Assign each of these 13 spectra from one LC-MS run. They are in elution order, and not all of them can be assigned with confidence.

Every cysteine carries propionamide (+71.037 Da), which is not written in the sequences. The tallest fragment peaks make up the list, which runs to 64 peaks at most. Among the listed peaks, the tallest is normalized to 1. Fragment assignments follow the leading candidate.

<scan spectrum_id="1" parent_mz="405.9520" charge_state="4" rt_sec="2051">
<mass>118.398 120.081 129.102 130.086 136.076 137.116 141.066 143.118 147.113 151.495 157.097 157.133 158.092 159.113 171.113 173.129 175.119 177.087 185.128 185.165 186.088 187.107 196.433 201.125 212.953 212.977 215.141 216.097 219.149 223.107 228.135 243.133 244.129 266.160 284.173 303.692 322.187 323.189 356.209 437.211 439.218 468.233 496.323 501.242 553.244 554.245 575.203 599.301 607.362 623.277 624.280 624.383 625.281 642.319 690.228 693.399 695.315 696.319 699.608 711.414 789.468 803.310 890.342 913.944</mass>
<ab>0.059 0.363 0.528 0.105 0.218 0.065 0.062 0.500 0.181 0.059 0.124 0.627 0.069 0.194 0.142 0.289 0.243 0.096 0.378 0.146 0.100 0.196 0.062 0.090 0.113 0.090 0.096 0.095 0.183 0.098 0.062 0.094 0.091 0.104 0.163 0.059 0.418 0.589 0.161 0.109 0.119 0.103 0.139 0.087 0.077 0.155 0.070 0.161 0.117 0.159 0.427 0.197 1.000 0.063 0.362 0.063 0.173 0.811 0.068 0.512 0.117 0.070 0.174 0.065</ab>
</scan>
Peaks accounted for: y1 +R = 175.119 | y2 +F = 322.187 | y3 +D = 437.211 | b2 +TI = 215.141 | b7 = 711.414 | y1-NH3 = 158.092 | b7-H2O = 693.399 | F immonium = 120.081
Best match: TITLQPGSPCNDFR via the M+1 peak, 55%; or another sequence or form, 45%

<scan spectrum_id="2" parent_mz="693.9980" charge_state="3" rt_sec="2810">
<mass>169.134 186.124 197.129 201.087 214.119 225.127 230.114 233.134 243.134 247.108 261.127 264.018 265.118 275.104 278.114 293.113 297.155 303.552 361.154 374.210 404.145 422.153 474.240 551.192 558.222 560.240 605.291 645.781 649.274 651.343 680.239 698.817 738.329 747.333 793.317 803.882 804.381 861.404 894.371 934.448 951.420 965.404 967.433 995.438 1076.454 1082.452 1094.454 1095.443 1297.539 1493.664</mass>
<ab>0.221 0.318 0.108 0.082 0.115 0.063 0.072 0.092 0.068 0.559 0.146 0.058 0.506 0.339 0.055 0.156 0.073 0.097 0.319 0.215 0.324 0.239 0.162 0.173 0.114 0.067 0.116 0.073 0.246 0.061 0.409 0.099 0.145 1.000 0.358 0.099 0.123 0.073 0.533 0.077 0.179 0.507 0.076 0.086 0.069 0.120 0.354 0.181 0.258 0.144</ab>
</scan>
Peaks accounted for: y5 = 605.291 | y9 = 967.433 | y10 +D = 1082.452 | y13 +GSA = 1297.539 | y13^2+ = 649.274 | y14^2+ +V = 698.817 | y15 +P = 1493.664 | y15^2+ = 747.333 | y16^2+ +L = 803.882 | b2 +NV = 214.119 | b3 +M[Oxidation] = 361.154 | b4 +L = 474.240 | y15-H2O^2+ = 738.329 | b3-CH4SO = 297.155 | a2 = 186.124 | internal M[Oxidation]LL = 374.210 | y16^2+ isotope = 804.381
Best match: NVM[Oxidation]LLPVGSADD[Dehydrated]GAHSQNEK, 30%; or NVM[Oxidation]LLPVGSAD[Dehydrated]DGAHSQNEK, 5%; or another sequence or form, 65%
The site of the modification is ambiguous.

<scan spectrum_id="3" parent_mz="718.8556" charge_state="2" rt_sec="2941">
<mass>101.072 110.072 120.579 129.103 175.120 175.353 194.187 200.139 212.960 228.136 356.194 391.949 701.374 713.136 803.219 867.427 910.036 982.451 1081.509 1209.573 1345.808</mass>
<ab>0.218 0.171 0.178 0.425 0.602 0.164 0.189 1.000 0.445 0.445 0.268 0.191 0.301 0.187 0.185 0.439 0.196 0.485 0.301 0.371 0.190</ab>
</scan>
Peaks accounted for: y1 +R = 175.120 | y7 = 867.427 | y8 +D = 982.451 | y9 +V = 1081.509 | y10 +Q = 1209.573 | b2 +NI = 228.136 | b3 +Q = 356.194 | a2 = 200.139 | Q immonium = 101.072
Best match: NIQVDSP[Oxidation]YEISR, 35%; or another sequence or form, 65%

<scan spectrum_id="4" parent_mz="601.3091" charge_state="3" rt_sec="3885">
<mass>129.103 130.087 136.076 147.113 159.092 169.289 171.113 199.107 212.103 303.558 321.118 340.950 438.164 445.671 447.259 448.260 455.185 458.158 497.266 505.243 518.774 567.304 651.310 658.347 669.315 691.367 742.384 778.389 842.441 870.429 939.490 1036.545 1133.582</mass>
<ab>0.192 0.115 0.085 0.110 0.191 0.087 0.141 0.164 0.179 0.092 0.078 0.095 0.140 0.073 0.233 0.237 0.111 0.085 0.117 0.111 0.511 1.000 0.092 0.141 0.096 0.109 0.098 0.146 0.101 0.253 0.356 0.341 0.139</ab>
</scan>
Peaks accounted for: y1 +K = 147.113 | y5 = 658.347 | y7 +T[Dehydrated]T = 842.441 | y8 +P = 939.490 | y9 +P = 1036.545 | y9^2+ = 518.774 | y10 +P = 1133.582 | y10^2+ = 567.304 | b5 = 455.185 | b7 +LT = 669.315 | y1-H2O = 129.103 | y1-NH3 = 130.087 | y6-NH3 = 742.384 | b5-NH3 = 438.164 | b7-H2O = 651.310 | internal TP-CO = 171.113 | internal TP = 199.107 | internal PN = 212.103 | W immonium = 159.092
Best match: DGPNALTPPPT[Dehydrated]TPEWVK, 20%; or DGPNALTPPPTT[Dehydrated]PEWVK, 20%; or another sequence or form, 60%
The site of the modification is ambiguous.

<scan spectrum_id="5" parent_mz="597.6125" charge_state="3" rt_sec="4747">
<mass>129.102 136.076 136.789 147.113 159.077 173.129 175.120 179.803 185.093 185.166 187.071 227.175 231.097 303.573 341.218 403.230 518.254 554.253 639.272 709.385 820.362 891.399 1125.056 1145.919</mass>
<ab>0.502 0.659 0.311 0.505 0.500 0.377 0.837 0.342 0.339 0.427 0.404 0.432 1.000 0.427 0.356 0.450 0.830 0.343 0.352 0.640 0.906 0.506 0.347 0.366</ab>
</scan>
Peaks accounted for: y1 +R = 175.120 | y3 +LD = 403.230 | y4 +D = 518.254 | y7 +GNM = 820.362 | y8 +A = 891.399 | b2 +SP = 185.093 | Y immonium = 136.076
Best match: SPFFGYSIAGNMDLDR via the M+1 peak, 90%

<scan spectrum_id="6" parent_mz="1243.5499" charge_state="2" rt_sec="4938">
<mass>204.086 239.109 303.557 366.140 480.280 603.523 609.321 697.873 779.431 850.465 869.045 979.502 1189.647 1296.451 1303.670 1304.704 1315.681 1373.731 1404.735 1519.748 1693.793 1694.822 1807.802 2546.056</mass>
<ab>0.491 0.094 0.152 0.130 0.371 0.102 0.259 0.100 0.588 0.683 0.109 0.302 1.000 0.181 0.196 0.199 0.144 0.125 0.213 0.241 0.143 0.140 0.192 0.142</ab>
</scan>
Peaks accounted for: y4 = 480.280 | y5 +E = 609.321 | y7 +GL = 779.431 | y8 +A = 850.465 | y9 +E = 979.502 | y11 +PL = 1189.647 | y12 +N = 1303.670 | y13 +T = 1404.735 | y14 +D = 1519.748 | y15 +C = 1693.793 | b11 = 1296.451
Best match: AWGSEM[Oxidation]NCDTNPLEAGLESFVK via the M+1 peak, 65%; or AW[Oxidation]GSEMNCDTNPLEAGLESFVK via the M+1 peak, 10%; or AWGSEM[Oxidation]N[Deamidated]CDTNPLEAGLESFVK, 10%

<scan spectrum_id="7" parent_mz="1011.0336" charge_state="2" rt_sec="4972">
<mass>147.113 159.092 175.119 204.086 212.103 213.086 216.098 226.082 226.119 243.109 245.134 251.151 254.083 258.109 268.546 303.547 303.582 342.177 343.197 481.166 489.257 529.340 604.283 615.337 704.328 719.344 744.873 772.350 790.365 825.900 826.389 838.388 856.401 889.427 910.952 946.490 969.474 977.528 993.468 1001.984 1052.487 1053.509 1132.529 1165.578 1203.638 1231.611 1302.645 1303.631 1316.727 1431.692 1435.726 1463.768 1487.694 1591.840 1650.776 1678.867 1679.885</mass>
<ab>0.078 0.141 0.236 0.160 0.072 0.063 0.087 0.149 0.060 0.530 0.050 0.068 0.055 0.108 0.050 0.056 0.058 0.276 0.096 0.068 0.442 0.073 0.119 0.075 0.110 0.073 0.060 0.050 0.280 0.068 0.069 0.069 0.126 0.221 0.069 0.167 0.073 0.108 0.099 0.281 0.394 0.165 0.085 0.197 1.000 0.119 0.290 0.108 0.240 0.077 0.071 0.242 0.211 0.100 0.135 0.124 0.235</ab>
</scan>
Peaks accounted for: y1 +R = 175.119 | y4 +QLI = 529.340 | y8 = 977.528 | y10 +PE = 1203.638 | y11 +L = 1316.727 | y12 +F = 1463.768 | y13 +Q = 1591.840 | y14 +S = 1678.867 | b2 +NQ = 243.109 | b3 +V = 342.177 | b6 +SQF = 704.328 | b2-NH3 = 226.082 | y14 isotope = 1679.885
Best match: NQVSQFLPETFAEQLIR via the M+1 peak, 99%

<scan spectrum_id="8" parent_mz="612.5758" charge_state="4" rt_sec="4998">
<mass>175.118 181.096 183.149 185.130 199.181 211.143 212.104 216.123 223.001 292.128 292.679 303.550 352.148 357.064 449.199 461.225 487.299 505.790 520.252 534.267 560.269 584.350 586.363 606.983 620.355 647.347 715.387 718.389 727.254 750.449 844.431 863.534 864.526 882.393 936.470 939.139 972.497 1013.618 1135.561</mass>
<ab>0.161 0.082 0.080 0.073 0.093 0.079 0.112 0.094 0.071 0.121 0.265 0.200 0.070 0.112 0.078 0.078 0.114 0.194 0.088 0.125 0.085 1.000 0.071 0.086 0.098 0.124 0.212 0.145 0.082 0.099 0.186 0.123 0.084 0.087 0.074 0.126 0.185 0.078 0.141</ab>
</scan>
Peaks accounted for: y1 +R = 175.118 | y4 +AQL = 487.299 | y5 +P = 584.350 | y5^2+ = 292.679 | y6 +M = 715.387 | y7 +E = 844.431 | y8 +Q = 972.497 | y9 +Y = 1135.561 | b7 = 750.449 | b8 +I = 863.534 | internal PN = 212.104 | internal YQ = 292.128 | internal FSDV = 449.199
Best match: LKPNPSLIFSDVYQEMPAQLR via the M+1 peak, 90%

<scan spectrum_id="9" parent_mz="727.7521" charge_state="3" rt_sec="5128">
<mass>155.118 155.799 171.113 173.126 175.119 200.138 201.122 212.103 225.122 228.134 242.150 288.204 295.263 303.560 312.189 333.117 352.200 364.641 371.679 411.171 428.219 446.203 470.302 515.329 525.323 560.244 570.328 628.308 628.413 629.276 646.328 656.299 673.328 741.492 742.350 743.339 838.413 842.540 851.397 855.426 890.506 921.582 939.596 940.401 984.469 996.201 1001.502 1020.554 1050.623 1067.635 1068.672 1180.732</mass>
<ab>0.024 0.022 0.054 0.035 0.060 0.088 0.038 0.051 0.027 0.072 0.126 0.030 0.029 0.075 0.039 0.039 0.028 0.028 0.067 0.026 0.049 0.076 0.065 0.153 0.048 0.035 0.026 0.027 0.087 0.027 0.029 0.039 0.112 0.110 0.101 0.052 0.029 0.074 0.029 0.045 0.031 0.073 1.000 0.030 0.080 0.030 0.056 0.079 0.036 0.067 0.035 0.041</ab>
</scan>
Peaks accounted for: y1 +R = 175.119 | y2 +L = 288.204 | y5 +GGI = 515.329 | y6 +I = 628.413 | y7 +L = 741.492 | y8 +T = 842.540 | y9 +P = 939.596 | y9^2+ = 470.302 | y11 +LQ = 1180.732 | b2 +NI = 228.134 | b3 +W[Dioxidation] = 446.203 | b4 +N = 560.244 | b5 +I = 673.328 | b8 +SLQ = 1001.502 | y9-H2O = 921.582 | y10-NH3 = 1050.623 | y10-H2O^2+ = 525.323 | b5-NH3 = 656.299 | b6-H2O = 742.350 | b6-NH3 = 743.339 | b7-H2O = 855.426 | b8-NH3 = 984.469 | a2 = 200.138 | internal IG = 171.113 | internal IS-CO = 173.126 | internal IS = 201.122 | internal LQ = 242.150 | internal PTL = 312.189 | internal W[Dioxidation]N = 333.117
Best match: NIW[Dioxidation]NISLQLQPTLIGGILR, 90%

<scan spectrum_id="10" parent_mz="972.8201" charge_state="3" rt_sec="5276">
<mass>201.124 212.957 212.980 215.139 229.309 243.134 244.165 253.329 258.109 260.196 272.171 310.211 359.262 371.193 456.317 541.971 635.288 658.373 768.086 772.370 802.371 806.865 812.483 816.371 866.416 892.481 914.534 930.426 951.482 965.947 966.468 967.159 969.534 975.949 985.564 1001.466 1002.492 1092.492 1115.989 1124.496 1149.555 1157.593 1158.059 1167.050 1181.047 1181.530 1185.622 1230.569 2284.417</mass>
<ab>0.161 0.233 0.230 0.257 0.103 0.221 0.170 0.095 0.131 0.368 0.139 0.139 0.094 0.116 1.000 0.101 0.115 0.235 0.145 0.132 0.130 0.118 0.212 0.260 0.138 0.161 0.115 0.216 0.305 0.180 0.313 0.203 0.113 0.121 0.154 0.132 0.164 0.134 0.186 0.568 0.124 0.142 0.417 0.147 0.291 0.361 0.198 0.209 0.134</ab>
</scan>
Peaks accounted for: y2 +LK = 260.196 | y3 +V = 359.262 | y4 +P = 456.317 | y8 = 914.534 | y9 +A = 985.564 | b2 +EL = 243.134 | b13^2+ = 816.371 | b15^2+ +VE = 930.426 | b16^2+ +A = 965.947 | b17^2+ +A = 1001.466 | b19^2+ +MD = 1124.496 | b20^2+ +L = 1181.047 | b21^2+ +V = 1230.569 | b19-NH3^2+ = 1115.989 | a2 = 215.139 | internal LVP = 310.211 | internal VEAA = 371.193
Best match: ELFESDLDRIM[Oxidation]EHVEAAMDLVPVLK via the M+1 peak, 85%; or another sequence or form, 15%

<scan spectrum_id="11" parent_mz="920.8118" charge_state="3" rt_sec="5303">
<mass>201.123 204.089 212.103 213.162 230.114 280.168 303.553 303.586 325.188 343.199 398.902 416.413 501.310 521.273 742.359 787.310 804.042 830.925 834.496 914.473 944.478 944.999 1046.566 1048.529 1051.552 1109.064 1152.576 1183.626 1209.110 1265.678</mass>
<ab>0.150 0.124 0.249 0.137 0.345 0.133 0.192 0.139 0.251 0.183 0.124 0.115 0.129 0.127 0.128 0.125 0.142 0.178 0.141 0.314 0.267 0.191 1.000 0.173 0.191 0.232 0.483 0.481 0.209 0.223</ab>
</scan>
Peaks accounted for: y7 = 834.496 | y9 +PD = 1046.566 | y10 +H = 1183.626 | y16^2+ = 944.478 | y18^2+ +TL = 1051.552 | y19^2+ +D = 1109.064 | y20^2+ +S = 1152.576 | y21^2+ +L = 1209.110 | y22^2+ +L = 1265.678 | b2 +QT = 230.114 | b3 +L = 343.199 | b2-H2O = 212.103 | b3-H2O = 325.188 | b7-NH3 = 742.359 | prec-H2O^3+ = 914.473 | internal LS = 201.123
Best match: QTLLSDTLDLSELFHPDTFLNALR via the M+1 peak, 90%

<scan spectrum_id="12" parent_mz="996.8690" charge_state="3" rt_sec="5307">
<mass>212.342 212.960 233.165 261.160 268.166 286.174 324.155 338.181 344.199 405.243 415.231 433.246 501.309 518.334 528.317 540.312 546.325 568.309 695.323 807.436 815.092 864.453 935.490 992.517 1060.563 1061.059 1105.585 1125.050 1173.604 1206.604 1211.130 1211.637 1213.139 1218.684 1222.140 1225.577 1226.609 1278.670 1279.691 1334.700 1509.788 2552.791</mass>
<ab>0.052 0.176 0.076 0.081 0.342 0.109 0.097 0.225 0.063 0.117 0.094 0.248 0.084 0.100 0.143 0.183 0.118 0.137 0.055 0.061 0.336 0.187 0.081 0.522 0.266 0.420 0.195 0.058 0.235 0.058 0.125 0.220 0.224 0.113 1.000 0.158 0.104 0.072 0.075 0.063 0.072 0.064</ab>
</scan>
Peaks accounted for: y2 +YR = 338.181 | y7 = 807.436 | y8 +G = 864.453 | y9 +A = 935.490 | y10 +G = 992.517 | y11 +L = 1105.585 | y12 +I = 1218.684 | y21^2+ = 1060.563 | y23^2+ +PE = 1173.604 | y24^2+ +P = 1222.140 | y25^2+ +L = 1278.670 | b3 +ATL = 286.174 | b4 +F = 433.246 | b5 +L = 546.325 | y24-H2O^2+ = 1213.139 | b3-H2O = 268.166 | b4-H2O = 415.231 | b5-H2O = 528.317 | a5 = 518.334 | internal LF-CO = 233.165 | internal LF = 261.160 | internal PPE = 324.155 | y21^2+ isotope = 1061.059
Best match: ATLFLPPEPGPFPGIVDILGAGGGLLEYR + a sodium ion in place of a proton (+21.982 Da) (site open), 40%; or another sequence or form, 60%

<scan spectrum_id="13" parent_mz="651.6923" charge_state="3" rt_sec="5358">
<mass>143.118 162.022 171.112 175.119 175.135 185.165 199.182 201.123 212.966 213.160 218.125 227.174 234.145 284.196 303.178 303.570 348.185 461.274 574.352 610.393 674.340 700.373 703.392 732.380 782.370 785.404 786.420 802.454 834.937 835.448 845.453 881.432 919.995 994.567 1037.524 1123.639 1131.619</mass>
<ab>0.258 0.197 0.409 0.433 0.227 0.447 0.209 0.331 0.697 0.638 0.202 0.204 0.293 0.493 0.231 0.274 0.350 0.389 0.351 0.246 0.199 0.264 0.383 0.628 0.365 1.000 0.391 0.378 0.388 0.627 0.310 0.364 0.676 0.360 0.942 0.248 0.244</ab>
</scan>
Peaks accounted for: y1 +R = 175.119 | y2 +Q = 303.178 | y14^2+ = 834.937 | y16^2+ +VA = 919.995 | b2 +LV = 213.160 | b3 +A = 284.196 | a2 = 185.165
Best match: LVAEFTASLTNFQKVQR via the M+1 peak, 85%; or another sequence or form, 15%

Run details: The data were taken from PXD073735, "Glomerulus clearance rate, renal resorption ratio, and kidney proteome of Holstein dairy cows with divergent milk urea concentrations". The biological material was derived from Bos taurus. Sample conditions: strain: German Holstein; material: kidney cortex and medulla; medium: total mixed ration, 15% crude protein. Proteolytic enzyme: trypsin. Analysis was carried out on Q Exactive HF.